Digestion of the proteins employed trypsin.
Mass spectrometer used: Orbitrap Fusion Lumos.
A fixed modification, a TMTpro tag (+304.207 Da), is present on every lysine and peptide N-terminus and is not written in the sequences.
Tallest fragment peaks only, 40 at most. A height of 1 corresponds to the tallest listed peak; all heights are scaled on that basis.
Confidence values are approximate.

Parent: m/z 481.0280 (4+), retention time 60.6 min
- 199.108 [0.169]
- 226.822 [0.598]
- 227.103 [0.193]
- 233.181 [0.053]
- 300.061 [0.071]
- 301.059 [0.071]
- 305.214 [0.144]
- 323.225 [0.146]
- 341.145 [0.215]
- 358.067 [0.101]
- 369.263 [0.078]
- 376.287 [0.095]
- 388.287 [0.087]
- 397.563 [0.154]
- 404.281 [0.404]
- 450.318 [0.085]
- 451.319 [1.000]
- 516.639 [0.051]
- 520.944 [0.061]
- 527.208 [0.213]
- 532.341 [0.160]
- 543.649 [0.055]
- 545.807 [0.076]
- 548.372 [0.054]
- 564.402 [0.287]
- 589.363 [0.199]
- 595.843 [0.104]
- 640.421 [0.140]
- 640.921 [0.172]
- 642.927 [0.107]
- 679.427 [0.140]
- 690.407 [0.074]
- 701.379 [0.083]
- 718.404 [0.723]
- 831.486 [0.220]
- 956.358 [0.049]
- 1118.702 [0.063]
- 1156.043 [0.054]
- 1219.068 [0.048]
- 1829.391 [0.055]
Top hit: VQGEIPENADLK
Confidence: high
Close rivals: none close
Elemental formula: C72[13C]14H143N17[15N]4O27; Calculated monoisotopic mass: 1920.0813 Da; Precursor error: +0.8 ppm; Cleavages seen: 8 of 11; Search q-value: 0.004; Observed mass: 1920.083 Da
Peaks accounted for: {"451.32": "y1", "718.40": "b4", "404.28": "b1", "564.40": "y2", "831.49": "b5", "341.15": "int PEN", "527.21": "int PENAD", "589.36": "b3", "227.10": "int PE", "199.11": "int PE-CO", "532.34": "b2", "305.21": "tag ion", "679.43": "y3", "376.29": "a1", "701.38": "b4-NH3", "545.81": "y7(2+)", "690.41": "a4"}